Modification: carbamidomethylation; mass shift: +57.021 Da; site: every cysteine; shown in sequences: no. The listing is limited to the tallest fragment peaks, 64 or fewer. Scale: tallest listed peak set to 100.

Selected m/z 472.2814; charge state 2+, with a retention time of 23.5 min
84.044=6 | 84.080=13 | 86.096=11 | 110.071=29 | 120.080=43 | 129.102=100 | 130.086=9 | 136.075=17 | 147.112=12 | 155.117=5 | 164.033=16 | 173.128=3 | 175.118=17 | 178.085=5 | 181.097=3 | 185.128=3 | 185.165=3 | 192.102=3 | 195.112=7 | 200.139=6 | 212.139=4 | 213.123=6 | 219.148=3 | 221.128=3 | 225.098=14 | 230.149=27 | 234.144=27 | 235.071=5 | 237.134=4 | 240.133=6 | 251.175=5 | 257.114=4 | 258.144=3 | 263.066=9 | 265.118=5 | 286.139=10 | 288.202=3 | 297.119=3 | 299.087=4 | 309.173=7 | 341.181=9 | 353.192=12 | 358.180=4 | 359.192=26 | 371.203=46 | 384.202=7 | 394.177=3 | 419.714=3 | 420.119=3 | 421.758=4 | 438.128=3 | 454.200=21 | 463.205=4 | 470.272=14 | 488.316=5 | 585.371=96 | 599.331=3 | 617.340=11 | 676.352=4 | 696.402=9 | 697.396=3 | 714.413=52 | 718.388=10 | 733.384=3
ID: TKEPSLLR
Match confidence: 0.99
Chemical formula: C41H74N12O13
Calculated mass: 942.5498 Da
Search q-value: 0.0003
Neutral mass: 942.548 Da
Peak labels: 175.118 y1; 288.202 y2; 488.316 y4; 585.371 y5; 714.413 y6; 421.758 y7^2; 230.149 b2; 359.192 b3; 696.402 y6-H2O; 212.139 b2-H2O; 213.123 b2-NH3; 341.181 b3-H2O; 84.044 E-H2O immonium; 84.080 K-NH3 immonium; 86.096 L/I immonium

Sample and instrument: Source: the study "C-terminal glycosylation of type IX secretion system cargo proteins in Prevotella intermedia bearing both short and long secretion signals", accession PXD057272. Sample origin: Prevotella intermedia ATCC 25611 = DSM 20706. Enzyme: trypsin. Mass spectrometer used: Orbitrap Fusion Lumos.